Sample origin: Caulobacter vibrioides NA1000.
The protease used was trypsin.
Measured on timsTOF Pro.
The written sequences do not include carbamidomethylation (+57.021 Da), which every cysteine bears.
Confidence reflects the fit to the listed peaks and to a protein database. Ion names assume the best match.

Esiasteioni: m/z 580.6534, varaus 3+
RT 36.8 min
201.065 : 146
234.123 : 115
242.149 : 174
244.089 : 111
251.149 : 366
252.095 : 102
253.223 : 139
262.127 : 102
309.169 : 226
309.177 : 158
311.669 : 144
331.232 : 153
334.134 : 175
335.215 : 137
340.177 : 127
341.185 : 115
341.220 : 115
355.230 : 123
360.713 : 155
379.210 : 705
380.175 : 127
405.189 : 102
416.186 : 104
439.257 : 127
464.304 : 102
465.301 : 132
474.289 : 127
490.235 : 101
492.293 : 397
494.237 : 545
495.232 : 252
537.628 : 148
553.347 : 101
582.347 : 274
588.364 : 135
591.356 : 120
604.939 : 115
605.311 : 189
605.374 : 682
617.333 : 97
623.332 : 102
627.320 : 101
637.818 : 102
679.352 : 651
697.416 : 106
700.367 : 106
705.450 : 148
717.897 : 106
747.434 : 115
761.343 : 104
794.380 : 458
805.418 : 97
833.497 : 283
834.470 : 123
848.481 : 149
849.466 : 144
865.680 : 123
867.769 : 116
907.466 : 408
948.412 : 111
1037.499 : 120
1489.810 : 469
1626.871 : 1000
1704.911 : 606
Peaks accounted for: y4 at 494.237 | y5^2 +K at 311.669 | y6 +G at 679.352 | y6^2 at 340.177 | y7 +D at 794.380 | y8 +L at 907.466 | y14 at 1489.810 | y15 +H at 1626.871 | b2 +LH at 251.149 | b4 +GA at 379.210 | b5 +L at 492.293 | b6 +L at 605.374 | b8 +VE at 833.497 | y5-NH3 at 605.311 | y15-NH3^2 at 805.418 | b5-H2O at 474.289 | int GAL at 242.149
Interpretation: LHGALLVELDGKDFGR
Conf.: 99%
Molecular formula: C78H126N22O23; Calculated monoisotopic mass: 1738.9366 Da; Precursor mass error: +1.0 ppm; Bonds covered: 10 of 15; Taxon: Caulobacter vibrioides; Observed mass: 1738.938 Da